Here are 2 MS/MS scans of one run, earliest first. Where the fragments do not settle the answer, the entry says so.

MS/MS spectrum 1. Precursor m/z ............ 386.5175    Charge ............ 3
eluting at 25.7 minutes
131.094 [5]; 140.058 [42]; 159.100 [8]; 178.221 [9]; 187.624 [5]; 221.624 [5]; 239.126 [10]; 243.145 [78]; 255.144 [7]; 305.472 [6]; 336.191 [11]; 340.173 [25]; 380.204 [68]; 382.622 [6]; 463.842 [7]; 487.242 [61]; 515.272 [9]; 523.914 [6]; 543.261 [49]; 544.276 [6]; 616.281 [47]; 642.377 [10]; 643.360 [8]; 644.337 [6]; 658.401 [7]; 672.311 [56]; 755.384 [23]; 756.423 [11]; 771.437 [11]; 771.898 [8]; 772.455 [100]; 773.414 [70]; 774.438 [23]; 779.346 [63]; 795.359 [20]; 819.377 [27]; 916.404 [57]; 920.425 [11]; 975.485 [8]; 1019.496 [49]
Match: unassigned

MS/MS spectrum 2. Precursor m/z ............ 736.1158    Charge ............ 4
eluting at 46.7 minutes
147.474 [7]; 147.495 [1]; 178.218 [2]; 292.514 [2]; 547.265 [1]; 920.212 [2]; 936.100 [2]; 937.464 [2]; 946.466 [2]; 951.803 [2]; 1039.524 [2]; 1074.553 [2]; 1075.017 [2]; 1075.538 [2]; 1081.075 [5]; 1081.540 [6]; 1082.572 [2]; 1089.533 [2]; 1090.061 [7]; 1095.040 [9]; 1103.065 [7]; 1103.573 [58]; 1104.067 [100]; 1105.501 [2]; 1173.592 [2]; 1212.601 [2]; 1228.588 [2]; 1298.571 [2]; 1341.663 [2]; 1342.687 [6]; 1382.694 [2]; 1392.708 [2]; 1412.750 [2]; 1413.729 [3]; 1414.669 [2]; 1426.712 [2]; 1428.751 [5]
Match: no reliable match

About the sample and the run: Recorded for this sample: run type: standard; material: synthetic tryptic peptide pool. Acquisition details: instrument Orbitrap Fusion ETD, fragmentation ETD. The sample consists of synthetic peptides.